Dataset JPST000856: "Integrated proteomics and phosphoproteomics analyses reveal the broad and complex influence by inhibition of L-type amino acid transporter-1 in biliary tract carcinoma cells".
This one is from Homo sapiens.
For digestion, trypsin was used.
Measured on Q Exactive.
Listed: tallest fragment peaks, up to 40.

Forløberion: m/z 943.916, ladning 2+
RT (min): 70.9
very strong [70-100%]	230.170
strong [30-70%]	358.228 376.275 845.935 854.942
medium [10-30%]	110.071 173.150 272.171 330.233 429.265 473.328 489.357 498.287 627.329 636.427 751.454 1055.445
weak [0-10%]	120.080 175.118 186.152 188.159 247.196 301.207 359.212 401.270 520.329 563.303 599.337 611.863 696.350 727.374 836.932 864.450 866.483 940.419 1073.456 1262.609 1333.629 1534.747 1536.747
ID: [+229.1629]-QAS[+79.9663]ES[+79.9663]EDDFIK[+229.1629] (confidence 99%)
Modified residues: a TMT 6/10/11-plex tag on the N-terminus, phosphorylation on S3, phosphorylation on S5 and a TMT 6/10/11-plex tag on K11
Chemical formula: C69[13C]8H123N15[15N]2O33P2
Monoisotopic mass: 1885.8154 Da
Bond coverage: 7 of 10
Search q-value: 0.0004
From protein: Ubinuclein-1 (UBN1, Q9NPG3)
Location: 171-181
Protein's organism: Homo sapiens
Residues the ladder does not order: S3-E6
Annotation: 120.08: F immonium; 230.17: whole tag; 330.23: a1; 358.23: b1; 376.28: y1; 401.27: a2; 429.27: b2; 489.36: y2; 498.29: b3-H3PO4; 627.33: b4-H3PO4; 636.43: y3; 751.45: y4; 866.48: y5